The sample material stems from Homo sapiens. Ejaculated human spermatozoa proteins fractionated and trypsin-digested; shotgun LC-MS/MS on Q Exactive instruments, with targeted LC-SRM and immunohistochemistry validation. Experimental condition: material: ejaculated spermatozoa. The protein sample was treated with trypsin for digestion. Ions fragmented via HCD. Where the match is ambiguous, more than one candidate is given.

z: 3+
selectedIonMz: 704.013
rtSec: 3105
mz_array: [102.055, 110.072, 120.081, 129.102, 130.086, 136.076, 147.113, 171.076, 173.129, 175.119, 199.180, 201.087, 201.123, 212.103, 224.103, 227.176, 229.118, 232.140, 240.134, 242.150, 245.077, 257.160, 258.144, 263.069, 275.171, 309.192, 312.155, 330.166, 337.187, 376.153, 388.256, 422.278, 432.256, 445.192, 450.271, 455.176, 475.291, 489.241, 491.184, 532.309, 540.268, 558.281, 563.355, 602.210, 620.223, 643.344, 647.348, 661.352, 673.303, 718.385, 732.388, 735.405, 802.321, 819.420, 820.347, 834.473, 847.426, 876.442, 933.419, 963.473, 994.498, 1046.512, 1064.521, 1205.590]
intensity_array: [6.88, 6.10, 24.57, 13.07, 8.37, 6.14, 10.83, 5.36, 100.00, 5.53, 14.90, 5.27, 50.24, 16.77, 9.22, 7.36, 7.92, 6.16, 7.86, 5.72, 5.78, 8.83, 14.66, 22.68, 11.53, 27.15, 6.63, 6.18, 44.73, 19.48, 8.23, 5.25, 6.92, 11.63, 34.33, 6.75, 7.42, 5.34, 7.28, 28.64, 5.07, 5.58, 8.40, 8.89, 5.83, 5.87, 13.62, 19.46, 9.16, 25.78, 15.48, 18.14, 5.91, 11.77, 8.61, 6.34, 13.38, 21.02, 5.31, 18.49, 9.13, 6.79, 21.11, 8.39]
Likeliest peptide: SLEDIDM(+15.99)LLTSGSAEGSLQK
Est. probability: 0.99
Modified residues: oxidation on M7; Molecular formula: C87H148N22O36S; Theoretical neutral mass: 2109.0147 Da; Share of listed intensity explained: 63%; Backbone bonds with an ion: 18 of 19; Source protein: Outer dynein arm-docking complex subunit 4 (ODAD4, Q96NG3); Residues: 277-296
Fragment matches:
102.055	immonium E
129.102	y1-H2O
130.086	y1-NH3
147.113	y1
173.129	a2
199.180	int LL-CO
201.087	int AE
201.123	b2
227.176	int LL
229.118	int DI
242.150	int LQ
245.077	int ED
257.160	y2-H2O
258.144	y2-NH3
263.069	int DM(+15.99)
275.171	y2
312.155	b3-H2O
330.166	b3
376.153	int IDM(+15.99)
388.256	y3
445.192	b4
475.291	y4
489.241	int IDM(+15.99)L
491.184	int DIDM(+15.99)
532.309	y5
540.268	b5-H2O
558.281	b5
643.344	y6-H2O
661.352	y6
673.303	b6
732.388	y7
802.321	b7-H2O
819.420	y8
820.347	b7
876.442	y9
933.419	b8
963.473	y10
1046.512	b9
1064.521	y11